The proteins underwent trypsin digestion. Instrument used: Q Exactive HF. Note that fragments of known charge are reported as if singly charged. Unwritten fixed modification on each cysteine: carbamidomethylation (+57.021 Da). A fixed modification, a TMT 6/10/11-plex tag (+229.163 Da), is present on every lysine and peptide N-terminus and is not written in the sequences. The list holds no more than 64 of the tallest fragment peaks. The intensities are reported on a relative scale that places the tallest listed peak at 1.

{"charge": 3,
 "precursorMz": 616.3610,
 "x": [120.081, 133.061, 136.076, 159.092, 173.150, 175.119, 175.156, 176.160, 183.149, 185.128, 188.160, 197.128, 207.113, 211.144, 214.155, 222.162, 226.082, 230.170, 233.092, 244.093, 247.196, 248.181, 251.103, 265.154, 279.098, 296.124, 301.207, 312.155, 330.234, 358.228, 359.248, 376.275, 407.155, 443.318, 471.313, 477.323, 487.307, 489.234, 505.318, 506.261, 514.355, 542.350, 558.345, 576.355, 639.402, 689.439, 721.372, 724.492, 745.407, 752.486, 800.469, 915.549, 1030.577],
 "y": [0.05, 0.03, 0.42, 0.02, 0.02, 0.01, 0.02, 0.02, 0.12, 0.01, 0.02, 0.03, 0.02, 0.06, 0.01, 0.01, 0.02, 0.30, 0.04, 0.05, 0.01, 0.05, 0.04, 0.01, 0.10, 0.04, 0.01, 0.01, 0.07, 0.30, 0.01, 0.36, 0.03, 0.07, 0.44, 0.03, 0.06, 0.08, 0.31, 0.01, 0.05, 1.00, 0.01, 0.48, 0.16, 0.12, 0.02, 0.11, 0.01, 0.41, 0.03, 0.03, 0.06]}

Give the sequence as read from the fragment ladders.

Taking the precursor at m/z 616.3610 with its charge of 3+, we get a neutral mass of 1846.061 Da.

y ladder as read from the C-terminus, with water plus a proton (19.018) as the base:
y1 376.275: +357.257 = K(+229.16)
y2 505.318: +129.043 = E
y3 576.355: +71.037 = A
y4 689.439: +113.084 = L/I
Between the last y ion and the whole peptide (MH+): 1157.63 = an unread stretch

b ladder from the N-terminus, baseline proton = 1.007:
b1 358.228: +357.221 = Q with the terminal +229.16
b2 471.313: +113.085 = L/I
b3 542.350: +71.037 = A
b4 639.402: +97.052 = P
b5 752.486: +113.084 = L/I
b6 915.549: +163.063 = Y
b7 1030.577: +115.028 = D

Given the precursor mass, the b ion at 1030.577 and the y ion at 689.439 break bonds that are 128.06 apart: Q

The match is QLAPIYDQLAEK (calculated mass 1846.061 Da). Caveat: nothing in these steps tells L from I.

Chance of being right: 99%
Explained peaks: [(136.076, "immonium Y"), (183.149, "int. PI-CO"), (185.128, "int. LA"), (211.144, "int. PI"), (230.170, "whole tag"), (244.093, "int. DQ"), (251.103, "int. YD-CO"), (279.098, "int. YD"), (330.234, "a1"), (358.228, "b1"), (359.248, "y1-NH3"), (376.275, "y1"), (407.155, "int. YDQ"), (443.318, "a2"), (471.313, "b2"), (487.307, "y2-H2O"), (489.234, "int. PIYD"), (505.318, "y2"), (514.355, "a3"), (542.350, "b3"), (558.345, "y3-H2O"), (576.355, "y3"), (639.402, "b4"), (689.439, "y4"), (724.492, "a5"), (752.486, "b5"), (800.469, "y5-NH3"), (915.549, "b6"), (1030.577, "b7")]